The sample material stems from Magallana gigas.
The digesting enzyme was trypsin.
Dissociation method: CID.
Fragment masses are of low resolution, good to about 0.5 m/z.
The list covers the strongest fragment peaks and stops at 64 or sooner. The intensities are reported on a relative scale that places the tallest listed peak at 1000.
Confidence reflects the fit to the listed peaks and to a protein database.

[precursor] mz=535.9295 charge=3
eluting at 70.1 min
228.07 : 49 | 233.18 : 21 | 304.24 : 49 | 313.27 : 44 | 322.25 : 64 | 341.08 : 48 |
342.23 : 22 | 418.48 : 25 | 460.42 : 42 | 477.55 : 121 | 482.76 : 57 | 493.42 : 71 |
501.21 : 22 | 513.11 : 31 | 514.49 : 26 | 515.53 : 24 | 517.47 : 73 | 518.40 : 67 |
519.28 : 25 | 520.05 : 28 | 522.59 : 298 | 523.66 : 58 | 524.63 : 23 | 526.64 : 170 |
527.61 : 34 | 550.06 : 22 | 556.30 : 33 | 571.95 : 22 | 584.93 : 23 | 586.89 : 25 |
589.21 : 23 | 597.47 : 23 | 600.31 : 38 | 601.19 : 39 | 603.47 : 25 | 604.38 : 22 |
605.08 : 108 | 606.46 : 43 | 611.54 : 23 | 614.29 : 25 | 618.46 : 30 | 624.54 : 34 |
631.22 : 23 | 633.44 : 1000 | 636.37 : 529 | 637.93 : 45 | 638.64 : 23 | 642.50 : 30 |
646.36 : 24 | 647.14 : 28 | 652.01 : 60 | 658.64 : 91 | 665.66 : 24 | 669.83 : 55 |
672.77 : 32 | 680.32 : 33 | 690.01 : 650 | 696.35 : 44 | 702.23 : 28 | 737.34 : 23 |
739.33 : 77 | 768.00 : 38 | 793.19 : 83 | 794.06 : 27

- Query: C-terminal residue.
  It is arginine (R).

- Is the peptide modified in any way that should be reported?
  No, there is none to report.

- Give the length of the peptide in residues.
  Residues: 14.

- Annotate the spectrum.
  304.24 [y2 +ER], 605.08 [y9(2+)], 633.44 [y10(2+) +G], 690.01 [y11(2+) +L], 228.07 [b3 +AGV], 341.08 [b4 +L]

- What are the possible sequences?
  AGVLGMLEEMRDER
Confidence: confident, 99%

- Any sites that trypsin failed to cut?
  n = 1; after R11.

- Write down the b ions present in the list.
  b3 and b4.